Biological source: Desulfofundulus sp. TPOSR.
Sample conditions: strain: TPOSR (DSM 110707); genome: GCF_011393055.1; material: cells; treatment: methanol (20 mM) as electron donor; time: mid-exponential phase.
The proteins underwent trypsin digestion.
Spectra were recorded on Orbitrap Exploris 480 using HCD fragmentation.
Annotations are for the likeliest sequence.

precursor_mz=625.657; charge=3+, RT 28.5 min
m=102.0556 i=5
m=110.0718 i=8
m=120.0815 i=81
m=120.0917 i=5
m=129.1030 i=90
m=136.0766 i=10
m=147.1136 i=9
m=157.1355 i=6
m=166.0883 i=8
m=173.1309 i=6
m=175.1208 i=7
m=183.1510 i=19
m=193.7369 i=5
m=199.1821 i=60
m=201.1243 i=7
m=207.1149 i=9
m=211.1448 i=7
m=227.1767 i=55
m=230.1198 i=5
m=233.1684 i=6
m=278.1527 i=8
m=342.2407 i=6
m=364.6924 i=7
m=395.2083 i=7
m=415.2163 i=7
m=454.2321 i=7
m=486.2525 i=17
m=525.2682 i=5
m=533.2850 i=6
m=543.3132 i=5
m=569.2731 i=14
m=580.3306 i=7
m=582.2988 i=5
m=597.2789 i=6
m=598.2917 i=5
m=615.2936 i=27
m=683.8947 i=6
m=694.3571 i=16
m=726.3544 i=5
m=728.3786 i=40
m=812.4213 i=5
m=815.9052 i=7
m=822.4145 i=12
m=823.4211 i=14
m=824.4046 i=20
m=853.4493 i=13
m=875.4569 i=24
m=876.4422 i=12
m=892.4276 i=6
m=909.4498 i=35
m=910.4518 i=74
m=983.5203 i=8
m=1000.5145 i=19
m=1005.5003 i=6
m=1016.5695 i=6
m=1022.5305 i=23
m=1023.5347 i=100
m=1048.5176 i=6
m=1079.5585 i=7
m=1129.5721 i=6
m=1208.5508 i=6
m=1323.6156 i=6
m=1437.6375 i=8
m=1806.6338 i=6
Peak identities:
mz,ion
102.0556,immonium E
110.0718,immonium H
120.0815,immonium F
129.1030,y1-H2O+
147.1136,y1+
211.1448,b2-NH3+
278.1527,y2+
364.6924,y6++
415.2163,y3+
454.2321,internal-PLNE
486.2525,y4+
597.2789,y5-H2O+
615.2936,y5+
728.3786,y6+
824.4046,y14++
853.4493,b8+
875.4569,y7+
1000.5145,b9+
1005.5003,y8-NH3+
1022.5305,y8+
1079.5585,y9+
1129.5721,b10-H2O+
1323.6156,y11+
1437.6375,y12+
Interpretation: KVPLNEDGFFLEAHMK
Assignment confidence: high
Chemical formula: C86H131N21O24S | Bonds covered: 12 of 15 | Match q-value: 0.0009 | Measured neutral mass: 1873.949 Da | Specificity: one end was not made by the enzyme